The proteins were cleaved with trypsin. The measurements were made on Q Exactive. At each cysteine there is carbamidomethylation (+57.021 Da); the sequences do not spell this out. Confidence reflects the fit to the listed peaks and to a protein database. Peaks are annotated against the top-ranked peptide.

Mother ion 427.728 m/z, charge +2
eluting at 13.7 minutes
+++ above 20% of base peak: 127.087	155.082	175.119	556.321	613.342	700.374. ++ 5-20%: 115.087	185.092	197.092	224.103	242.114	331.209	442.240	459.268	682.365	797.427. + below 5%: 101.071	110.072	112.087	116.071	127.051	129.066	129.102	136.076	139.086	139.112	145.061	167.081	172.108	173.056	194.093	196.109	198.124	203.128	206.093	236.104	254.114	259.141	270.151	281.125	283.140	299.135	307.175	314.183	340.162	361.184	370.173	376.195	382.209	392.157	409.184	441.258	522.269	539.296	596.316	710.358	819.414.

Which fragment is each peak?
175.119  y_1 +R
331.209  y_3 +GV
459.268  y_4 +Q
556.321  y_5 +P
613.342  y_6 +G
307.175  y_6^2+
700.374  y_7 +S
797.427  y_8 +P
155.082  b_2 +GP
242.114  b_3 +S
299.135  b_4 +G
314.183  y_3-NH3
441.258  y_4-H2O
442.240  y_4-NH3
539.296  y_5-NH3
270.151  y_5-NH3^2+
596.316  y_6-NH3
682.365  y_7-H2O
224.103  b_3-H2O
281.125  b_4-H2O
127.087  a_2
127.051  int(SG-H2O)
145.061  int(SG)
167.081  int(PS-H2O)
185.092  int(PS)
283.140  int(GPQ)
340.162  int(GPQG)
370.173  int(SGPQ)
382.209  int(PQGV)
101.071  Q immonium
112.087  R-NH3 immonium

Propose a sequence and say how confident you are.
GPSGPQGVR
Conf.: 0.99

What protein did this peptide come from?
Collagen type I alpha 2 chain (COL1A2, F6RTI8), residues 995 to 1003.